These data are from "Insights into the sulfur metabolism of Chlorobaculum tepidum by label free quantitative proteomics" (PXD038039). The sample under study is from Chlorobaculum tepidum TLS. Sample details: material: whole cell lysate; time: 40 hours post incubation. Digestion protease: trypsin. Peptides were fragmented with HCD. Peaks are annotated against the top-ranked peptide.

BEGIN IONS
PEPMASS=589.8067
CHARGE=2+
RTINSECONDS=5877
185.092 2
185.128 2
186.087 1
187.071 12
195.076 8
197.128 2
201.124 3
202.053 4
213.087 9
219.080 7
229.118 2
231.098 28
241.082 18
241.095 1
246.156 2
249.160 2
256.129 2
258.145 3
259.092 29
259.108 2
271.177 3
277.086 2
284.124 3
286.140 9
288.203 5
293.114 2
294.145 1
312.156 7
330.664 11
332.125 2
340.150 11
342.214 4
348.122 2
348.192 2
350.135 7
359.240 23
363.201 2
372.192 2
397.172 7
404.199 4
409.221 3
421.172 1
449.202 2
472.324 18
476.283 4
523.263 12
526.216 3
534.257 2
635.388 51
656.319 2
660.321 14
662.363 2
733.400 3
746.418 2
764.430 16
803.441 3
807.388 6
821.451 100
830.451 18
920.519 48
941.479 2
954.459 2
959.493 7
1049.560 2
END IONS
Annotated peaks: 288.203: y2 +IR; 359.240: y3 +A; 472.324: y4 +I; 635.388: y5 +Y; 764.430: y6 +E; 821.451: y7 +G; 920.519: y8 +V; 1049.560: y9 +E; 259.092: b2 +EE; 271.177: y2-NH3; 342.214: y3-NH3; 746.418: y6-H2O; 803.441: y7-H2O; 241.082: b2-H2O; 340.150: b3-H2O; 397.172: b4-H2O; 526.216: b5-H2O; 231.098: a2; 185.128: internal-IA; 187.071: internal-GE; 201.124: internal-EV-CO; 229.118: internal-EV; 286.140: internal-EVG; 293.114: internal-EY; 332.125: internal-GEY-H2O; 348.192: internal-YIA; 350.135: internal-GEY; 449.202: internal-VGEY
Matches:
1. EEVGEYIAIR (0.99)
Modifications: none
Matched intensity: 73%
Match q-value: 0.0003
From protein: Protein TolB homolog (CT0636, Q8KEQ0)
Location: 28-37
Protein's organism: Chlorobaculum tepidum
Precursor neutral mass: 1177.599 Da
Peptide ends: one end was not made by the enzyme